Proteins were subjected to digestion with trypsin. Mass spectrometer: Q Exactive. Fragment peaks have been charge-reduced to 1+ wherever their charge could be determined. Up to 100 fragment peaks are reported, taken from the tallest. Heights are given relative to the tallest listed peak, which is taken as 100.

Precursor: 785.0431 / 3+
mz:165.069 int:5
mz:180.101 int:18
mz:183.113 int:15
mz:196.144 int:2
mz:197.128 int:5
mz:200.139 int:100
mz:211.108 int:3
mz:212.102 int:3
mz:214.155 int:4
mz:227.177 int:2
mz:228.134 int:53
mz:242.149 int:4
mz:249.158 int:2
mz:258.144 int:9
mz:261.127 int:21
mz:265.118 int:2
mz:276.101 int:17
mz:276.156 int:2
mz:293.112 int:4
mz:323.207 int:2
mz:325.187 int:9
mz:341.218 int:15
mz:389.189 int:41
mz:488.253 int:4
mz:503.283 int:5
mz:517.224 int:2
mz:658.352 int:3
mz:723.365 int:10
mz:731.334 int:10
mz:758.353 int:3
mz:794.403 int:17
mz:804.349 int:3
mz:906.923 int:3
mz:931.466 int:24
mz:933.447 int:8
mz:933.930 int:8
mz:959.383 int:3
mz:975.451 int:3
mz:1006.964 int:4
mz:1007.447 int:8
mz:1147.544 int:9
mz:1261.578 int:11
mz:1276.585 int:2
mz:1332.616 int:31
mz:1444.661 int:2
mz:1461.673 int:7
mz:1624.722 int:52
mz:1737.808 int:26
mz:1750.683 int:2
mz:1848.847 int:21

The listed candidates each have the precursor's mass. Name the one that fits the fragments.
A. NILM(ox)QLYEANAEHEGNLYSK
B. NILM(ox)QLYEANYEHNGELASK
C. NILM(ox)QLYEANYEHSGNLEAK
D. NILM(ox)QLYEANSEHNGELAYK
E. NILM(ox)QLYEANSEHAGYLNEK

NILM(ox)QLYEANSEHAGYLNEK, option E. b and y ions that find a matching peak: 12 for A, 12 for B, 12 for C, 14 for D and 17 for E.

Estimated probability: 99%
Interpreted peaks: 200.139 -> a2+, 211.108 -> b2-NH3+, 214.155 -> int QL-CO, 227.177 -> int IL, 228.134 -> b2+, 242.149 -> int QL, 258.144 -> y2-H2O+, 261.127 -> int LM(ox), 265.118 -> int YE-CO, 276.101 -> int M(ox)Q, 276.156 -> y2+, 293.112 -> int YE, 323.207 -> b3-H2O+, 341.218 -> b3+, 389.189 -> y7-NH3++, 488.253 -> b4+, 503.283 -> y4+, 723.365 -> y6+, 731.334 -> y13++, 794.403 -> y7+, 804.349 -> y14-NH3++, 931.466 -> y8+, 933.447 -> y16++, 1006.964 -> y17++, 1147.544 -> y10+, 1261.578 -> y11+, 1276.585 -> b11-NH3+, 1332.616 -> y12+, 1461.673 -> y13+, 1624.722 -> y14+, 1737.808 -> y15+, 1848.847 -> y16-NH3+